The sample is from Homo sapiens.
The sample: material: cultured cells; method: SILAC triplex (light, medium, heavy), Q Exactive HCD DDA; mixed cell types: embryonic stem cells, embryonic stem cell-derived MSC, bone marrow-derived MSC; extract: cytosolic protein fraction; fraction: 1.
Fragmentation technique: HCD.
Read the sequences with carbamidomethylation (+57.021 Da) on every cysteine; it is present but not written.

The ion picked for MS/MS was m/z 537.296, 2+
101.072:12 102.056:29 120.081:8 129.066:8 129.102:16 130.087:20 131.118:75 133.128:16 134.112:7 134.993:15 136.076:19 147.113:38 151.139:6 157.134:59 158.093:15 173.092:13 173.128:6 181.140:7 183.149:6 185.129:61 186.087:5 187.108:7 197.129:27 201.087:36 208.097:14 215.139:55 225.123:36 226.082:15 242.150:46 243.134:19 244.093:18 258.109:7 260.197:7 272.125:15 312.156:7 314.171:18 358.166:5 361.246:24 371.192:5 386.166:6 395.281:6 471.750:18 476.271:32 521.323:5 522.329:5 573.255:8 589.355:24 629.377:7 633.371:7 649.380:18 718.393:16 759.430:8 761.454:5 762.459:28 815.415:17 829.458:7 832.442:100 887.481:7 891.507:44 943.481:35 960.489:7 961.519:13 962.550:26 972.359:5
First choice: LQNELDTLK, 0.75 or LQNQ(+0.98)LDTIK, 0.15
Neutral mass: 1072.577 Da
Labelled peaks for the leading candidate:
101.072 → Q immonium
102.056 → E immonium
129.102 → y1-H2O
130.087 → y1-NH3
147.113 → y1
225.123 → b2-NH3
242.150 → b2
260.197 → y2
361.246 → y3
471.750 → y8-H2O^2+
476.271 → y4
589.355 → y5
718.393 → y6
815.415 → y7-NH3
832.442 → y7
943.481 → y8-NH3
960.489 → y8